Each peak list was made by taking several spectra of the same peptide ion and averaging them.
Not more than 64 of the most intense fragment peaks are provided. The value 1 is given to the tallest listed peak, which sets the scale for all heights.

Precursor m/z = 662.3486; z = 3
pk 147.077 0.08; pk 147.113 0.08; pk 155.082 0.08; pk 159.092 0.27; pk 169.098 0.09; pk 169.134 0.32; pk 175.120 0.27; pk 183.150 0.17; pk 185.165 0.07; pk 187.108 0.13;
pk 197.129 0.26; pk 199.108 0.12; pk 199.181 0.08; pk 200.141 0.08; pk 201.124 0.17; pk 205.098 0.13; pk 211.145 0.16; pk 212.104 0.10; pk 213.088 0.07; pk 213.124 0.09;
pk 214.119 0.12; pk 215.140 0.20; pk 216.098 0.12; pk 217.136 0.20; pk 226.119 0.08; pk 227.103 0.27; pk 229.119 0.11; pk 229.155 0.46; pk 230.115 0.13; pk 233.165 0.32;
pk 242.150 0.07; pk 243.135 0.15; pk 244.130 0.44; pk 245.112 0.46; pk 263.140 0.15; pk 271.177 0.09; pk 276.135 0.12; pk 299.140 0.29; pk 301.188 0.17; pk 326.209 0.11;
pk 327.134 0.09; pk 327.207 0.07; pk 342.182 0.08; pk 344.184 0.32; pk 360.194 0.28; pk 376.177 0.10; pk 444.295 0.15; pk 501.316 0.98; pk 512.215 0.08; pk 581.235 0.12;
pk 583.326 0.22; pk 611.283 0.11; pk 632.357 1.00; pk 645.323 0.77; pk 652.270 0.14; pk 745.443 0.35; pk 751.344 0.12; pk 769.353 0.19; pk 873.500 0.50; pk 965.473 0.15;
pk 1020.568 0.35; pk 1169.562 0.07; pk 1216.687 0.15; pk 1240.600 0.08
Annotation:
ion	m/z
y1	175.12
internal GGV	214.12
internal GAI	242.15
y2-NH3	271.18
internal FGA	276.14
a2	299.14
b2	327.13
internal GGVL	327.21
y4	444.30
y5	501.32
b5	512.22
b6	611.28
y6	632.36
y7	745.44
b8-H2O	751.34
b8	769.35
y9	873.50
b10	965.47
y10	1020.57
b12	1169.56
y12	1216.69
b13	1240.60
First choice: YYGGAVSAPVFGAIMGGVLR
Confidence in the match: 0.99
PTMs: none; Calculated monoisotopic mass: 1984.0241 Da; From protein: Peptidoglycan D,D-transpeptidase FtsI (ftsI, P0AD68); Order taken from the database: G3-A5, S7-A8, P9-V10, G17-L19

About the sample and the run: Source species: Escherichia coli. Fragmentation = HCD.